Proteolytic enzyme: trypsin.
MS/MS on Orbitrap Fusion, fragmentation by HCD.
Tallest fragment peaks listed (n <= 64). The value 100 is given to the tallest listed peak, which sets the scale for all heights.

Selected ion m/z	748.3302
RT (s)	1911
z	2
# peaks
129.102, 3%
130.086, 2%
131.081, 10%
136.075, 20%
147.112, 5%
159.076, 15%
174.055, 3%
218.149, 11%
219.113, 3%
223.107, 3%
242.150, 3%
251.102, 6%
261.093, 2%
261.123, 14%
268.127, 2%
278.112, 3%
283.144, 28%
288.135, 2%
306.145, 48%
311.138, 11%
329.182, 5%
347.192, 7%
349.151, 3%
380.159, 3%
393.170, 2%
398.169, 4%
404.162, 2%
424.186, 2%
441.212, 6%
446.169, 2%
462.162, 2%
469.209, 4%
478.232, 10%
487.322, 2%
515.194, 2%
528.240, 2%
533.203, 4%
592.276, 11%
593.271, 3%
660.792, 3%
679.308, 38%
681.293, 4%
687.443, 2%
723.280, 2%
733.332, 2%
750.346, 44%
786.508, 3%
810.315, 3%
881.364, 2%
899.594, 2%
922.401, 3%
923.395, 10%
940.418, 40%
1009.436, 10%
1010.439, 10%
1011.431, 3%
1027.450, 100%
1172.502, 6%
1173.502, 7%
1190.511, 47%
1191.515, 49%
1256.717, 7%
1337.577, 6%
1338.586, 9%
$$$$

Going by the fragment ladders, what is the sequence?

Since the precursor at m/z 748.3302 has charge 2+, its neutral mass is 1494.646 Da.

y ions in order from the C-terminus, measured from water plus a proton (19.018):
y1 147.112: +128.094 = K
y2 218.149: +71.037 = A
y3 347.192: +129.043 = E
y4 478.232: +131.040 = M
y5 592.276: +114.044 = N
y6 679.308: +87.032 = S
y7 750.346: +71.038 = A
y8 940.418: +190.072 = W(+3.99)
y9 1027.450: +87.032 = S
y10 1190.511: +163.061 = Y
y11 1337.577: +147.066 = F
MH+ - last y ion: 158.08 = a gap consistent with A + S, or G + T

b series from the N-terminal end, starting value H+ (1.007):
b2 159.076: +158.069 = a gap consistent with A + S, or G + T
b3 306.145: +147.069 = F
b4 469.209: +163.064 = Y

Partial sequence: {158.069}FYSW[Trp->Kynurenin]ASNMEAK.

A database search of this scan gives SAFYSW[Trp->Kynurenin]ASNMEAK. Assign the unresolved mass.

158.069 = SA (calculated 158.069)
Its calculated mass is 1494.645 Da, and the precursor gives 1494.646.

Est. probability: 90%
Peak annotations: y1 (147.112), y2 (218.149), y3 (347.192), y4 (478.232), y5 (592.276), y6 (679.308), y7 (750.346), y8 (940.418), y9 (1027.450), y10 (1190.511), y11 (1337.577), b2 (159.076), b3 (306.145), b4 (469.209), y1-H2O (129.102), y1-NH3 (130.086), y3-H2O (329.182), y8-H2O (922.401), y8-NH3 (923.395), y9-H2O (1009.436), y10-H2O (1172.502), b3-H2O (288.135), a2 (131.081), a4 (441.212), int(AF) (219.113), int(YS-CO) (223.107), int(YS) (251.102), int(SW[Trp->Kynurenin]) (278.112), int(FY-CO) (283.144), int(FY) (311.138), int(SW[Trp->Kynurenin]A) (349.151), int(FYS-H2O) (380.159), int(FYS) (398.169), int(ASNM) (404.162), int(NMEA) (446.169), int(SNME) (462.162), imm(Y) (136.075), y9-H2O+i (1010.439), y10-H2O+i (1173.502), y10+i (1191.515), y11+i (1338.586)